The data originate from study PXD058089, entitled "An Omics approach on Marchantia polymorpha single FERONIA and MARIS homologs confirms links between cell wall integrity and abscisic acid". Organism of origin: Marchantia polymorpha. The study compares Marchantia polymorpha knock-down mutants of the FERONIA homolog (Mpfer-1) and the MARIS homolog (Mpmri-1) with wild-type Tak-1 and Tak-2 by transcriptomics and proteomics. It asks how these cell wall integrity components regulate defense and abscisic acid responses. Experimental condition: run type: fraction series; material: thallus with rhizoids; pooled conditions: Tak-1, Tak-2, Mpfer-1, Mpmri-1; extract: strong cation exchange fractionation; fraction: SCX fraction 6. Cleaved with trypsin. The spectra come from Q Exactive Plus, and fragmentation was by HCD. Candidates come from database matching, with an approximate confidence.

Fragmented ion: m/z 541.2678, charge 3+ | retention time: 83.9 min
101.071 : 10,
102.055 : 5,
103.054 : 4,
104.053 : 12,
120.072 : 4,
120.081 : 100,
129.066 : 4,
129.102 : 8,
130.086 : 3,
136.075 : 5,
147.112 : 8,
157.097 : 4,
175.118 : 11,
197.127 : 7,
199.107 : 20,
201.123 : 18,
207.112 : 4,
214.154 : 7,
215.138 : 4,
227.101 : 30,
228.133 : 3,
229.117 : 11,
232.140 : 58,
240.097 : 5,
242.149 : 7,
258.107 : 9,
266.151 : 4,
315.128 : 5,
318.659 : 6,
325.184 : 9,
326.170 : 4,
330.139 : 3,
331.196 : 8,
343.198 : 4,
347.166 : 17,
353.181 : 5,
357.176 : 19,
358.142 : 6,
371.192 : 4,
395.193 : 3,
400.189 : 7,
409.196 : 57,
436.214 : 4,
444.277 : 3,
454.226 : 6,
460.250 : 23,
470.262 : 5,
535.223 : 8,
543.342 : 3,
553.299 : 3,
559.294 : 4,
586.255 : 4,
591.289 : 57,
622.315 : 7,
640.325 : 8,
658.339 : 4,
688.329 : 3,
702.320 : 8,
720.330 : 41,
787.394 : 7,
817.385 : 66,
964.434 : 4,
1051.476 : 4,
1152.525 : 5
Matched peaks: y(1) = 175.118; y(2) = 232.140; y(3) = 347.166; y(4) = 460.250; y(5) = 591.289; y(6) = 720.330; y(7) = 817.385; y(7)^2+ = 409.196; y(9) = 1051.476; y(10) = 1152.525; b(2) = 229.117; b(3) = 357.176; b(4) = 470.262; b(6) = 658.339; y(3)-NH3 = 330.139; y(6)-H2O = 702.320; y(7)-H2O^2+ = 400.189; y(12)-H2O^2+ = 688.329; b(5)-H2O = 553.299; b(6)-H2O = 640.325; b(7)-H2O = 787.394; a(2) = 201.123; int(LT-H2O) = 197.127; int(PE-CO) = 199.107; int(QL-CO) = 214.154; int(LT) = 215.138; int(PE) = 227.101; int(EQ-H2O) = 240.097; int(QL) = 242.149; int(EQ) = 258.107; int(QLT-H2O) = 325.184; int(QLT) = 343.198; int(EQL-H2O) = 353.181; int(PEM) = 358.142; int(EQL) = 371.192; int(PEMLD) = 586.255; imm. Q = 101.071; imm. E = 102.055; imm. M = 104.053; imm. F = 120.081
Rank 1: VEQLTSFPEMLDGR [0.99]
Theoretical neutral mass: 1620.7818 Da; Precursor error: -0.1 ppm; Intensity explained: 85%; Bonds covered: 12 of 13; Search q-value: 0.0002; Precursor neutral mass: 1620.782 Da; Residues whose order the peaks leave open: V1-E2